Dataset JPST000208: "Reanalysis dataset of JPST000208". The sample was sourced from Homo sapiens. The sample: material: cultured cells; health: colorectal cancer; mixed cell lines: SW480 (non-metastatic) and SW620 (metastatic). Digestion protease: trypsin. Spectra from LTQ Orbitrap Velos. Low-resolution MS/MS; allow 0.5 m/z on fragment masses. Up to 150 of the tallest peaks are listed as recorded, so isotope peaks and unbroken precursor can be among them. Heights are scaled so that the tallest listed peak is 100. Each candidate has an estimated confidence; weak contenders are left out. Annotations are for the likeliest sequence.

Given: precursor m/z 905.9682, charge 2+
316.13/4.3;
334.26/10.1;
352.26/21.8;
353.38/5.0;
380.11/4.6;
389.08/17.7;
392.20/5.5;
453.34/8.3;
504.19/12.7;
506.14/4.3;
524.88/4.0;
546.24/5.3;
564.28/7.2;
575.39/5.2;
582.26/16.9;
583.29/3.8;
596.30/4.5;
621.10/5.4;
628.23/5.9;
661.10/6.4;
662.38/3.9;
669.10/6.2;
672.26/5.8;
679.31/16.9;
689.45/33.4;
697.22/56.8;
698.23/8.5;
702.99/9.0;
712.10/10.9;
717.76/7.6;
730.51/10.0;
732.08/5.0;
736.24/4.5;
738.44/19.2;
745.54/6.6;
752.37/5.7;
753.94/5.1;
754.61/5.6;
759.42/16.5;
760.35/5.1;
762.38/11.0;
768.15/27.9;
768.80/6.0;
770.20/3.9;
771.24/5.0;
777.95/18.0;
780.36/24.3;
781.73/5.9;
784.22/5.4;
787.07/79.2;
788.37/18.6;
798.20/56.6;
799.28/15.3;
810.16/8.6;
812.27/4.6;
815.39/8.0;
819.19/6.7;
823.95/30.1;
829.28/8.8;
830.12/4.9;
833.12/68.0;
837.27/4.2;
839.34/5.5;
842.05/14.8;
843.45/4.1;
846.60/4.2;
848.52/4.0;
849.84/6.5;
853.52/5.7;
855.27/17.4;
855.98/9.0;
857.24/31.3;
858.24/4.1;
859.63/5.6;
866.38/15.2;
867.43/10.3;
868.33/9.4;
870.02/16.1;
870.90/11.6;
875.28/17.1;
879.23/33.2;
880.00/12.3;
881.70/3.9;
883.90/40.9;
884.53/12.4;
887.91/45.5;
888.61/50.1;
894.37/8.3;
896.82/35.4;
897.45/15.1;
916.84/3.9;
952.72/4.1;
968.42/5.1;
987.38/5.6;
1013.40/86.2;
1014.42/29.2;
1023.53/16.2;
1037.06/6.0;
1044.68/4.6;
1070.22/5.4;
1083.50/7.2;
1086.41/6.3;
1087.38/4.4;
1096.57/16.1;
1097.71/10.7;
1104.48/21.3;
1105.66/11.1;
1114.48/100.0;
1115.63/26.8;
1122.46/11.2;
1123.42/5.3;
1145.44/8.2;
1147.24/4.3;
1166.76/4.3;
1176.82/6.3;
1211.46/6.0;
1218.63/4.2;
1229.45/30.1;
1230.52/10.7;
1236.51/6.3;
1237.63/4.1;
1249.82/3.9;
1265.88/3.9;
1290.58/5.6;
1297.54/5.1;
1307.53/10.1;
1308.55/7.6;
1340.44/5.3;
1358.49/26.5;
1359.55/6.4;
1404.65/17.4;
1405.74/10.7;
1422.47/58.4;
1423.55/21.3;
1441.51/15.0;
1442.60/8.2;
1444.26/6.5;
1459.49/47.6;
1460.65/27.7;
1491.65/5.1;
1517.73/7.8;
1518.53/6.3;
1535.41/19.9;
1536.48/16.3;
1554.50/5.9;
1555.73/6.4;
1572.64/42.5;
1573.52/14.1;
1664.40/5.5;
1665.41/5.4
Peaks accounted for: 389.08 y3, 504.19 y4, 582.26 b5, 583.29 b5 M+1, 669.10 a6, 672.26 y6-17, 697.22 b6, 698.23 b6 M+1, 730.51 y13^2, 771.24 y7-17, 787.07 y14^2, 788.37 y7, 798.20 b7, 799.28 b7 M+1, 855.27 y15^2, 896.82 precursor-18^2, 1013.40 y9, 1014.42 y9 M+1, 1104.48 b10-18, 1105.66 b10-18 M+1, 1114.48 y10, 1115.63 y10 M+1, 1122.46 b10, 1123.42 b10 M+1, 1211.46 y11-18, 1229.45 y11, 1230.52 y11 M+1, 1236.51 b11, 1237.63 b11 M+1, 1290.58 b12-17, 1307.53 b12, 1308.55 b12 M+1, 1340.44 y12-18, 1358.49 y12, 1359.55 y12 M+1, 1422.47 b13, 1423.55 b13 M+1, 1459.49 y13, 1460.65 y13 M+1, 1555.73 y14-17, 1572.64 y14, 1573.52 y14 M+1
Likeliest peptide: THLTEDTPKVNADIEK
Probability correct: 0.99
PTMs: none
Monoisotopic mass: 1809.9109 Da
Matched intensity: 46%
Bond coverage: 12 of 15
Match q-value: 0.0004
Protein match: Sterol-4-alpha-carboxylate 3-dehydrogenase, decarboxylating (NSDHL, Q15738)
Residues: 16-31
Observed mass: 1809.922 Da
Stretches of unproven order: P8-K9, I14-K16